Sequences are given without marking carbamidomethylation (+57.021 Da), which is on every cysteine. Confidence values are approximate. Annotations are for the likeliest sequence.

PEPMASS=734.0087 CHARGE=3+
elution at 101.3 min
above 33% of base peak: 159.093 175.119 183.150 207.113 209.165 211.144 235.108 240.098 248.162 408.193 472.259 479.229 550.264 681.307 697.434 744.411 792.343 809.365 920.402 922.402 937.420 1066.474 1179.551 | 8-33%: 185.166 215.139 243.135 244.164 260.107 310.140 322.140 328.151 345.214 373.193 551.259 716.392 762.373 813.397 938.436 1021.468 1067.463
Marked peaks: 248.16 (y2 +TK), 408.19 (y3 +C), 479.23 (y4 +A), 550.26 (y5 +A), 681.31 (y6 +M), 809.37 (y7 +Q), 937.42 (y8 +Q), 1066.47 (y9 +E), 1179.55 (y10 +L), 235.11 (b2 +YA), 322.14 (b3 +S), 762.37 (b7), 922.40 (b8 +C), 1021.47 (b9 +V), 792.34 (y7-17), 920.40 (y8-17), 207.11 (a2), 215.14 (int. TL), 243.14 (int. LE), 260.11 (int. CV), 310.14 (int. PET-18), 328.15 (int. PET), 373.19 (int. LCV)
Match: YASPETLCVLEQQMAACTK (99%)
Elemental formula: C92H150N24O32S3 | Calculated monoisotopic mass: 2199.0010 Da | Precursor error: +1.5 ppm | Intensity explained: 65% | Species: Bombyx mori | Measured neutral mass: 2199.004 Da

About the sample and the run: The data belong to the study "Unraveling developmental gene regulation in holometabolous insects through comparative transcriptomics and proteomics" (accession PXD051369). The sample analysed here came from Bombyx mori. Sample details: material: whole animal; time: egg, freshly laid (white); stage: egg. Digestion protease: trypsin. Acquisition details: instrument Orbitrap Exploris 480, fragmentation HCD.